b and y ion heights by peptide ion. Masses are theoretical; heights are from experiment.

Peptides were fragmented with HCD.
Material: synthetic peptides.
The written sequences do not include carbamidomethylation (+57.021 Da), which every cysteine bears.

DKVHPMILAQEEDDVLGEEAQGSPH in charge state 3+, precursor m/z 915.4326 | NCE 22
[
'156.077','250' y1
'253.130','125' y2
'397.183','250' y4
'725.321','125' y7
'753.867','125' b13^2
'811.380','250' b14^2
'860.914','875' b15^2
'911.385','875' y9
'917.456','1000' b16^2
'945.967','250' b17^2
'1010.488','125' b18^2
'1024.469','375' y10
'1110.528','125' b20^2
]

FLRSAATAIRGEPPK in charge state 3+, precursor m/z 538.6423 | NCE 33
[
'147.113','90' y1
'171.113','10' y3^2
'244.166','110' y2
'341.218','190' y3
'374.211','10' b7^2
'527.282','20' y5
'544.322','30' b10^2
'572.833','20' b11^2
'599.333','10' y12^2
'637.354','1000' b12^2
'646.367','30' b6
'677.383','20' y13^2
'685.881','330' b13^2
'734.407','20' b14^2
'747.415','20' b7
'818.452','20' b8
]

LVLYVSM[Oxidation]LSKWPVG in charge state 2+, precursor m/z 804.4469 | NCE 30
[
'175.108','70' y2
'213.160','620' b2
'272.160','1000' y3
'326.244','400' b3
'458.240','270' y4
'489.307','180' b4
'586.335','60' y5
'588.376','90' b5
'673.367','80' y6
'786.451','60' y7
'822.443','60' b7
'935.527','70' b8
'1020.518','110' y9
'1022.559','110' b9
'1119.587','70' y10
'1150.654','90' b10
'1336.733','190' b11
]

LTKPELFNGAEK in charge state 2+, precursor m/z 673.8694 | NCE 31
[
'147.113','120' y1
'215.139','70' b2
'276.155','30' y2
'343.234','40' b3
'404.214','40' y4
'440.287','10' b4
'502.756','110' y9^2
'518.257','60' y5
'566.803','330' y10^2
'617.327','50' y11^2
'665.325','130' y6
'778.409','90' y7
'907.452','60' y8
'1004.505','1000' y9
'1132.600','60' y10
'1200.626','10' b11
]

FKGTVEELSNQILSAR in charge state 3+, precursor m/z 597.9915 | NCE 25
[
'175.119','40' y1
'223.640','10' y4^2
'246.156','40' y2
'276.171','60' b2
'280.182','20' y5^2
'333.192','330' b3
'344.211','30' y6^2
'396.200','50' b7^2
'401.233','50' y7^2
'434.240','10' b4
'444.749','30' y8^2
'446.272','1000' y4
'452.742','40' b8^2
'496.258','30' b9^2
'501.291','30' y9^2
'533.308','50' b5
'553.280','70' b10^2
'559.356','510' y5
'617.309','290' b11^2
'630.333','20' y11^2
'662.351','70' b6
'673.851','80' b12^2
'687.415','180' y6
'730.393','20' y13^2
'791.393','210' b7
'801.458','140' y7
'888.490','170' y8
'904.477','130' b8
'991.509','90' b9
'1001.574','20' y9
'1105.552','50' b10
'1233.611','100' b11
]

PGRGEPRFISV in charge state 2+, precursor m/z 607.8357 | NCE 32
[
'118.086','45' y1
'205.118','250' y2
'368.204','45' b4
'375.704','295' b7^2
'449.238','91' b8^2
'497.247','909' b5
'505.780','136' b9^2
'549.296','318' b10^2
'594.299','23' b6
'718.425','1000' y6
'904.489','45' y8
]

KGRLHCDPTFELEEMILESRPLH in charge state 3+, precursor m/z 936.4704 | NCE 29
[
'156.077','1000' y1
'269.161','222' y2
'366.214','111' y3
'434.216','111' b7^2
'522.315','74' y4
'533.267','74' b9^2
'606.801','111' b10^2
'609.347','259' y5
'671.322','333' b11^2
'727.864','296' b12^2
'738.389','333' y6
'792.385','370' b13^2
'851.473','593' y7
'856.907','556' b14^2
'867.425','444' b7
'922.427','556' b15^2
'964.557','296' y8
'970.993','111' y16^2
'978.969','333' b16^2
'1035.511','185' b17^2
'1095.598','185' y9
'1221.599','111' b20^2
'1224.641','148' y10
'1326.667','74' b22^2
'1353.683','111' y11
]

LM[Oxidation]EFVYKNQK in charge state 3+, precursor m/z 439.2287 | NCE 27
[
'147.113','100' y1
'259.158','20' y4^2
'261.127','100' b2
'275.171','30' y2
'340.690','120' y5^2
'389.214','200' y3
'390.169','70' b3
'390.224','70' y6^2
'463.758','200' y7^2
'517.309','230' y4
'528.280','420' y8^2
'537.238','160' b4
'585.287','20' b9^2
'601.797','1000' y9^2
'636.306','50' b5
'680.373','400' y5
'779.441','180' y6
'926.509','140' y7
]

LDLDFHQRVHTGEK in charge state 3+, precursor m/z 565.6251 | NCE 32
[
'147.113','110' y1
'229.118','390' b2
'276.155','30' y2
'333.177','120' y3
'342.202','20' b3
'413.730','10' y7^2
'434.225','200' y4
'457.229','30' b4
'477.759','70' y8^2
'513.262','40' b8^2
'546.289','220' y9^2
'571.283','90' y5
'619.823','520' y10^2
'631.325','20' b10^2
'677.337','530' y11^2
'710.360','30' b12^2
'733.879','800' y12^2
'741.357','10' b6
'774.881','50' b13^2
'791.392','1000' y13^2
'826.453','50' y7
'954.512','80' y8
'1091.570','30' y9
]

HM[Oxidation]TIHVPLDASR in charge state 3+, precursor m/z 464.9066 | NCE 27
[
'175.119','20' y1
'285.102','20' b2
'318.650','850' b5^2
'329.680','630' y6^2
'333.188','100' y3
'368.184','150' b6^2
'379.214','40' y7^2
'386.149','10' b3
'448.215','160' y4
'499.233','110' b4
'561.299','130' y5
'628.327','30' y11^2
'636.292','330' b5
'658.352','1000' y6
'735.361','100' b6
'757.420','30' y7
]

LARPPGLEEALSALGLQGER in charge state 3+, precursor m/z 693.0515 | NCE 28
[
'175.119','50' y1
'185.128','30' b2
'304.162','30' y2
'341.230','50' b3
'353.224','10' b7^2
'361.183','170' y3
'386.719','50' y7^2
'417.745','50' b8^2
'422.238','10' y8^2
'482.267','250' b9^2
'489.242','150' y4
'517.785','440' b10^2
'574.327','220' b11^2
'592.357','30' b6
'602.326','170' y5
'617.843','180' b12^2
'653.362','160' b13^2
'659.347','1000' y6
'705.441','60' b7
'709.904','110' b14^2
'738.414','80' b15^2
'772.431','390' y7
'794.956','30' b16^2
'834.483','80' b8
'843.468','210' y8
'858.986','10' b17^2
'930.500','380' y9
'963.526','90' b9
'1034.563','210' b10
'1043.584','90' y10
'1114.621','20' y11
'1147.647','50' b11
'1234.679','20' b12
'1305.716','60' b13
]

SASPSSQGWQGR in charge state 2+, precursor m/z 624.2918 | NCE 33
[
'159.076','250' b2
'175.119','30' y1
'232.140','110' y2
'246.108','110' b3
'360.199','80' y3
'409.699','10' y7^2
'453.215','10' y8^2
'501.741','1000' y9^2
'545.257','220' y10^2
'546.278','80' y4
'603.300','320' y5
'731.358','140' y6
'818.390','280' y7
'905.422','290' y8
'1002.475','350' y9
'1089.507','60' y10
]

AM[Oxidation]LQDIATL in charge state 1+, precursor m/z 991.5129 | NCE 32
[
'219.080','1000' b2
'332.164','570' b3
'460.222','280' b4
'575.249','760' b5
'688.333','260' b6
'759.371','110' b7
'860.418','50' b8
]